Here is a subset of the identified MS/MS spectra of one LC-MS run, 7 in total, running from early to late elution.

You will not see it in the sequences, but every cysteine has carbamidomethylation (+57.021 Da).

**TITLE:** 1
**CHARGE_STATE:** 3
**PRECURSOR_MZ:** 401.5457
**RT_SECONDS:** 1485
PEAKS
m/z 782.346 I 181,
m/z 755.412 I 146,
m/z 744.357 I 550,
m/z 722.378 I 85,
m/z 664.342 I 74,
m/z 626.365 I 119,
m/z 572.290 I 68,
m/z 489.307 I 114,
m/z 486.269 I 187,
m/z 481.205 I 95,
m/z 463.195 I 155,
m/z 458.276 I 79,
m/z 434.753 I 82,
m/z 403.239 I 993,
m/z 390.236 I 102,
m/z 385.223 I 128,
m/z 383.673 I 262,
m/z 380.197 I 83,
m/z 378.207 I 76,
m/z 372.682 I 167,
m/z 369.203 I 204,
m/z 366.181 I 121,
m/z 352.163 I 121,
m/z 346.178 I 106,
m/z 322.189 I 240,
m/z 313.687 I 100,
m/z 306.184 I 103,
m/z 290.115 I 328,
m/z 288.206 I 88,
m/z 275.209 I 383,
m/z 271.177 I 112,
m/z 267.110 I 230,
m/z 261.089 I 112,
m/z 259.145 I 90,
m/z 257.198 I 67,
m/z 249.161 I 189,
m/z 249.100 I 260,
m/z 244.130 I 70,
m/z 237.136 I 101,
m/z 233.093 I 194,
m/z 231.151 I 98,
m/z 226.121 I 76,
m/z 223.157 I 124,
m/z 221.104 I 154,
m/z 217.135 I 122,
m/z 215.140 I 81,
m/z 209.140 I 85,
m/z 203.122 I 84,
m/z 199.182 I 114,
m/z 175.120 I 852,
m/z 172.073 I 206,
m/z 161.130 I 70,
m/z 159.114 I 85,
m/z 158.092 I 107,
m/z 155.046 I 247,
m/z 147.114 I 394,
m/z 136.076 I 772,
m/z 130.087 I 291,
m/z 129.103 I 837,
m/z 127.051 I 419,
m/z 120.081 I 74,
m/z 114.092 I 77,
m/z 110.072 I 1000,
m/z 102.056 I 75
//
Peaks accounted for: 102.06 E immonium; 110.07 H immonium; 129.10 y1-H2O; 130.09 y1-NH3; 136.08 Y immonium; 147.11 y1; 155.05 b2-NH3; 172.07 b2; 257.20 y2-H2O; 275.21 y2; 313.69 y5 2+; 352.16 HVD internal; 366.18 EHV internal; 369.20 y6-H2O 2+; 378.21 y6 2+; 380.20 IEH internal; 390.24 y3; 434.75 y7 2+; 481.21 EHVD internal; 489.31 y4; 626.37 y5; 755.41 y6
Interpretation: GNYIEHVDKK - 0.99
Molecular formula: C53H83N15O17 | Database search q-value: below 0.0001

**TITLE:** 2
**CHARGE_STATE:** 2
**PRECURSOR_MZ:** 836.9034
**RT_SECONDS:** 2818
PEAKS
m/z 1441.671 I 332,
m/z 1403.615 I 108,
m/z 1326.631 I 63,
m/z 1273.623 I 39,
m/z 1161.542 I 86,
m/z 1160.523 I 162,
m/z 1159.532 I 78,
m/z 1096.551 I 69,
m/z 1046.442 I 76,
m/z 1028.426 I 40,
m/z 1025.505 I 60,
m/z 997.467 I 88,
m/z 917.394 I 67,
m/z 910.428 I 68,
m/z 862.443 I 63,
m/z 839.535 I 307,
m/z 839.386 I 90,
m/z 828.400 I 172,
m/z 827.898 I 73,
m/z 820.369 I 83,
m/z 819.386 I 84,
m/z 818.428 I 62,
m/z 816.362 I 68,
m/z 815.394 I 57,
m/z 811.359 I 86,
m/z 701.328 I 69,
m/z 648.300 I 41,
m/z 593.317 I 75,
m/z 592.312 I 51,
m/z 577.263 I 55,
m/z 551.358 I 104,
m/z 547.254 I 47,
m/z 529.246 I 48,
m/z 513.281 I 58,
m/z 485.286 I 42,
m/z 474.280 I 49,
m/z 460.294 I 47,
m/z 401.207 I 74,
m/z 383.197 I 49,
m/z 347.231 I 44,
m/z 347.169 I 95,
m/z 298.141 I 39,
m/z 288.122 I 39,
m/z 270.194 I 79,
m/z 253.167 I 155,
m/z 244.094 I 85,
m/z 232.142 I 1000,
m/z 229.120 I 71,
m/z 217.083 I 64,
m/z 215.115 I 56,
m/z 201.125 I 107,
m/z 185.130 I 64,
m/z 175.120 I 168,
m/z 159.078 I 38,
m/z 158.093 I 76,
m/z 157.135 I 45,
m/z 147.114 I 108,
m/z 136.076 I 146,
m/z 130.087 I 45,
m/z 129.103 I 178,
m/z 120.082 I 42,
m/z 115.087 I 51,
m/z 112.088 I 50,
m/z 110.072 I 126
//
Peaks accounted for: 112.09 R-NH3 immonium; 136.08 Y immonium; 158.09 y1-NH3; 175.12 y1; 215.12 y2-NH3; 232.14 y2; 244.09 NE internal; 253.17 b2-NH3; 270.19 b2; 347.17 y3; 485.29 a4; 513.28 b4; 577.26 y5; 648.30 y6; 811.36 y7; 827.90 p-H2O 2+; 828.40 p-NH3 2+; 862.44 b7; 910.43 y8; 997.47 y9; 1025.51 b8; 1096.55 b9; 1160.52 y10; 1326.63 b11; 1403.62 y12; 1441.67 b12
Interpretation: LRNEYSVYATEDGR - 0.99
Molecular formula: C71H109N21O26 | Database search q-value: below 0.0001

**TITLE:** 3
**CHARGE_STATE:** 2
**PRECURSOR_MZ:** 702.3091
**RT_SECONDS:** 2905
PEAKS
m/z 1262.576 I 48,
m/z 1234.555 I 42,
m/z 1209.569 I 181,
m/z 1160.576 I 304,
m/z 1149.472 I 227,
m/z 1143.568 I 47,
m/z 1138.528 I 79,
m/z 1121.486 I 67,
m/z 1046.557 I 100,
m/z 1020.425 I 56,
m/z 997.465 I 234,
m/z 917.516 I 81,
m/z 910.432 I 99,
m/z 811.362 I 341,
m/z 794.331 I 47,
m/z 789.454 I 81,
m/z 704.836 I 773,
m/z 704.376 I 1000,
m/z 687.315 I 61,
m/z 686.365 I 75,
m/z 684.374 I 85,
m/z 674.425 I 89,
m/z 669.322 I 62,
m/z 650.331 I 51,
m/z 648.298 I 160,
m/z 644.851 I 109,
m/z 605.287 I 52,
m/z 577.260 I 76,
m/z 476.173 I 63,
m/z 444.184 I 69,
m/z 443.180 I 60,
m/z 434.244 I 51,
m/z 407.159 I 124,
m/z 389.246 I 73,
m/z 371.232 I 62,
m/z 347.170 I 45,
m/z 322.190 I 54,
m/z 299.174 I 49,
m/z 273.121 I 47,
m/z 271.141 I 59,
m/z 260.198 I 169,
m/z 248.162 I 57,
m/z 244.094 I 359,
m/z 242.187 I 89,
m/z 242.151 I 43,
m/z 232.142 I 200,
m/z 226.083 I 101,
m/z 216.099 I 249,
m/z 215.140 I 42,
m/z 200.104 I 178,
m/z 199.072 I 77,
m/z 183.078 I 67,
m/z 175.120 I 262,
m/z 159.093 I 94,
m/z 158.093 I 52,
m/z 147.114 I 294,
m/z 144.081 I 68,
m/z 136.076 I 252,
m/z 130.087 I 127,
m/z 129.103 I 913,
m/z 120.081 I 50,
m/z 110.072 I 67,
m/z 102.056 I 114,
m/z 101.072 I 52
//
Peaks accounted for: 102.06 E immonium; 136.08 Y immonium; 158.09 y1-NH3; 175.12 y1; 216.10 a2; 226.08 b2-H2O; 232.14 y2; 244.09 b2; 347.17 y3; 407.16 b3; 577.26 y5; 648.30 y6; 794.33 y7-NH3; 811.36 y7; 910.43 y8; 997.47 y9
Interpretation: NEYSVYATEDGR - 0.99
Molecular formula: C59H86N16O24 | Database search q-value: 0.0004

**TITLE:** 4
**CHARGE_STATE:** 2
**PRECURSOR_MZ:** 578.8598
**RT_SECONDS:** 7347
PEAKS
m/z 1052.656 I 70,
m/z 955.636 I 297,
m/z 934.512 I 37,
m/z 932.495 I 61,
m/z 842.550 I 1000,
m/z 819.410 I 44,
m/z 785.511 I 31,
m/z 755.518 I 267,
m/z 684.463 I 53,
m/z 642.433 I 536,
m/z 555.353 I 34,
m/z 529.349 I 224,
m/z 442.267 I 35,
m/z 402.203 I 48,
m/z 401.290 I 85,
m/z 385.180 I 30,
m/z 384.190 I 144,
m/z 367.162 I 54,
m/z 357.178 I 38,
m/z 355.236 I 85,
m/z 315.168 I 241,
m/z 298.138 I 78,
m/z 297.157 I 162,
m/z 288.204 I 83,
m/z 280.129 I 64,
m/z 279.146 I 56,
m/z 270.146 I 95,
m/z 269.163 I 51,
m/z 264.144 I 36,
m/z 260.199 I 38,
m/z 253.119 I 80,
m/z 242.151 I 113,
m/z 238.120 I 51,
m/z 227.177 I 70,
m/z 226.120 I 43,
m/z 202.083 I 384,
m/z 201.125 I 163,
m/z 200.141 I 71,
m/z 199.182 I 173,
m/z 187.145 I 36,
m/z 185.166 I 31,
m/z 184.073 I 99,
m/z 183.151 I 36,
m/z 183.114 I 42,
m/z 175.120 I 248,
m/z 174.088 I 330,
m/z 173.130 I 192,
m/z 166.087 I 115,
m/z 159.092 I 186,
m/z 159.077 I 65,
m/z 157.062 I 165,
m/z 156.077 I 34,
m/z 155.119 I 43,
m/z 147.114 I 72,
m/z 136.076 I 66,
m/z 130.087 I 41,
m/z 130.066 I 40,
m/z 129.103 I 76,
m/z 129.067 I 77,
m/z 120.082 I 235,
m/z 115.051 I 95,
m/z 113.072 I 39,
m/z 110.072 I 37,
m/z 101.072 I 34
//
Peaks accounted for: 101.07 Q immonium; 173.13 SL-CO internal; 174.09 a2; 175.12 y1; 183.11 SL-H2O internal; 184.07 b2-H2O; 199.18 II-CO internal; 201.13 SL internal; 202.08 b2; 227.18 II internal; 242.15 IQ internal; 288.20 y2; 297.16 b3-H2O; 298.14 b3-NH3; 315.17 b3; 355.24 IIQ internal; 384.19 b4-H2O; 401.29 y3; 402.20 b4; 442.27 SIIQ internal; 529.35 y4; 642.43 y5; 755.52 y6; 842.55 y7; 955.64 y8
Interpretation: NSLSIIQLIR - 0.99
Molecular formula: C51H93N15O15 | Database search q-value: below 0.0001

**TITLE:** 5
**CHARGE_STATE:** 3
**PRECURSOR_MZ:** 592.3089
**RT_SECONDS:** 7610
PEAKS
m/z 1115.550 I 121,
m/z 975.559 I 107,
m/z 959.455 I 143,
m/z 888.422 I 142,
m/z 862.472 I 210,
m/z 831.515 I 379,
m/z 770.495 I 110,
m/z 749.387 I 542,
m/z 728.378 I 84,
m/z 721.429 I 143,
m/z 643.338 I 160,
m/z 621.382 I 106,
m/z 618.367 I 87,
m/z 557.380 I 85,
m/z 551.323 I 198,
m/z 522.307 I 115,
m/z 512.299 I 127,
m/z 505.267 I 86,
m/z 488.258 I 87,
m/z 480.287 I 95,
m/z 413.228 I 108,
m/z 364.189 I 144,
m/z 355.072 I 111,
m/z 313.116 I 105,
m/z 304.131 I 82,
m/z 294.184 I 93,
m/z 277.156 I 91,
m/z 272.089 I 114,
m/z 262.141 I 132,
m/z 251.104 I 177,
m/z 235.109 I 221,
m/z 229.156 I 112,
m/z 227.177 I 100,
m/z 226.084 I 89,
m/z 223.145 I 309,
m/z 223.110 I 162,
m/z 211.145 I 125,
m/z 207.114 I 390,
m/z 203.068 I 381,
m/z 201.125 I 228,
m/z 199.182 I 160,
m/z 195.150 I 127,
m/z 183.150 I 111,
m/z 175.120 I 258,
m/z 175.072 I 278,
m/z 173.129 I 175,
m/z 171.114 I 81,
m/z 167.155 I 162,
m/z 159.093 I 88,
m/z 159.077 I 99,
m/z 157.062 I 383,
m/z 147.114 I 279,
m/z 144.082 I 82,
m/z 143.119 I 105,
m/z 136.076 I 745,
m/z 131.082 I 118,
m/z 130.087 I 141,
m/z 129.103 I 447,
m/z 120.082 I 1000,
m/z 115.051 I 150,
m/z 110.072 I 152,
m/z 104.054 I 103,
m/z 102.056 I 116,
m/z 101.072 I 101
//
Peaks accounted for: 120.08 F immonium; 129.10 y1-H2O; 130.09 y1-NH3; 136.08 Y immonium; 147.11 y1; 175.07 a2; 203.07 b2; 262.14 y2; 272.09 b3-H2O; 364.19 SYL internal; 505.27 y4; 749.39 y6; 862.47 y7; 975.56 y8
Interpretation: SDSFSYLILPFKDDK - 0.90
Molecular formula: C83H123N17O26 | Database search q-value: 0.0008

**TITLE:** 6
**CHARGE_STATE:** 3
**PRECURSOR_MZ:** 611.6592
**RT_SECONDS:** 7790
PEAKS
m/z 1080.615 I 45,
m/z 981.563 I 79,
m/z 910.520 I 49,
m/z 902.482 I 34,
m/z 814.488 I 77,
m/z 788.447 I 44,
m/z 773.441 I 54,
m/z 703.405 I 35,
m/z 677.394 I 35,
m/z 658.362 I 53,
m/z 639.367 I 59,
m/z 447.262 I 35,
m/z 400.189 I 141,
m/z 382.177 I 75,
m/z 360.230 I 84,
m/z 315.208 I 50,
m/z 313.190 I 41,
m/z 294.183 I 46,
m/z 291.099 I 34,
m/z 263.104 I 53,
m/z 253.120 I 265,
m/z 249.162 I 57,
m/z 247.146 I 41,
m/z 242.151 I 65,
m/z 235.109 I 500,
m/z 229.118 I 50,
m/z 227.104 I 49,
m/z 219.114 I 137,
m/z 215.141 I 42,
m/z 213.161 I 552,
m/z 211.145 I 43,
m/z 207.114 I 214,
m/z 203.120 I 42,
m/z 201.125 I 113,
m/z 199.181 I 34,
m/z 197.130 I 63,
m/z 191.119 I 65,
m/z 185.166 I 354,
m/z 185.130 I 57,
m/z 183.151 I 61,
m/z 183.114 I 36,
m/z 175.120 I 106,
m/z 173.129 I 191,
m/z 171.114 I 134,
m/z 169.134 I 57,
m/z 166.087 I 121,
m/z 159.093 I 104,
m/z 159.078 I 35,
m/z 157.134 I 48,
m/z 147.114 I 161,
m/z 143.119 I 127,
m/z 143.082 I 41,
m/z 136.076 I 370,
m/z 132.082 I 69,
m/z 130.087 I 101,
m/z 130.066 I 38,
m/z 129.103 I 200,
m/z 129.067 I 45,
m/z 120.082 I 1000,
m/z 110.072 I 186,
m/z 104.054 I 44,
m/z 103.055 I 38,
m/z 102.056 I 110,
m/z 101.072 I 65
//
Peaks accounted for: 101.07 a1; 110.07 H immonium; 120.08 F immonium; 136.08 Y immonium; 159.09 W immonium; 175.12 y1; 242.15 VAA internal; 639.37 y5; 910.52 y8; 981.56 y9; 1080.62 y10
Interpretation: QQYFWVAASLHDIVR - 0.90
Molecular formula: C86H125N23O22 | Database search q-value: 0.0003

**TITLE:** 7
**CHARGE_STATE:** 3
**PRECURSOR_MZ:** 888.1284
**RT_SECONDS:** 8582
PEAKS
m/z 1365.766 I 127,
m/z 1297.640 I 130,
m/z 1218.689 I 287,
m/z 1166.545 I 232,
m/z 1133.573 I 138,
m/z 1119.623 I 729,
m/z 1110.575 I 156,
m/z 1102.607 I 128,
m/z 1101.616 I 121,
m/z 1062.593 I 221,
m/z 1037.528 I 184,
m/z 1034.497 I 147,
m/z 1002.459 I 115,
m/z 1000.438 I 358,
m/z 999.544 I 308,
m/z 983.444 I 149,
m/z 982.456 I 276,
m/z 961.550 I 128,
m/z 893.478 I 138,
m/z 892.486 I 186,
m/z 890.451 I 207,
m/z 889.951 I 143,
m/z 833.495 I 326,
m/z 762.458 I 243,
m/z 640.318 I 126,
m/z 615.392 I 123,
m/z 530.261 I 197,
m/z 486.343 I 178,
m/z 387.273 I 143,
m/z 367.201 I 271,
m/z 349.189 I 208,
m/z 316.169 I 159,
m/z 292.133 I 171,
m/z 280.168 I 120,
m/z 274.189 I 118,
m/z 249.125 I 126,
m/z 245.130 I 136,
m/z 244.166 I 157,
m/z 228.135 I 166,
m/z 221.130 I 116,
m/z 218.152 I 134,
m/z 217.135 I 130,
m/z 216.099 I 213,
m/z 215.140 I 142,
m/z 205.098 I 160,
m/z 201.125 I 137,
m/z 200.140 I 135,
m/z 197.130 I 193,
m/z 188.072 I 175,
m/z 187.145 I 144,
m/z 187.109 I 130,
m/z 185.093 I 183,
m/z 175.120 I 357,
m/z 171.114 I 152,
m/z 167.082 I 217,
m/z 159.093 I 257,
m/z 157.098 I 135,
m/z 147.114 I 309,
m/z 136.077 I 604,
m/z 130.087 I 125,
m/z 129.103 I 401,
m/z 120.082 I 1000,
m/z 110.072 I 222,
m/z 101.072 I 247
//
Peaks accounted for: 101.07 Q immonium; 110.07 H immonium; 120.08 F immonium; 129.10 VG-CO internal; 157.10 VG internal; 167.08 PS-H2O internal; 175.12 y1; 185.09 PS internal; 187.15 a2; 197.13 b2-H2O; 201.13 SL internal; 215.14 b2; 216.10 NT internal; 274.19 y2; 387.27 y3; 486.34 y4; 615.39 y5; 640.32 b13-H2O 2+; 762.46 y6; 833.50 y7; 961.55 y8; 982.46 b10-H2O; 983.44 b10-NH3; 1062.59 y9; 1101.62 y10-H2O; 1102.61 y10-NH3; 1119.62 y10; 1166.55 b12-H2O; 1218.69 y11; 1297.64 b13; 1365.77 y12
Interpretation: TIMHNTSGSAPSLFVGTQAFEVLVR - 0.99
Molecular formula: C118H188N32O36S | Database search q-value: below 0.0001

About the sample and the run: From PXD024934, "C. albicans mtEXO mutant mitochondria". Biological source: Candida albicans. The study examines how loss of the main mitochondrial RNA-degrading complex (mtEXO) changes the mitochondrial proteome of Candida albicans. Proteins from mitochondria isolated from mutant and control strains were compared by LC-MS/MS. Enzyme: trypsin. Instrument and fragmentation method: LTQ Orbitrap Elite, HCD.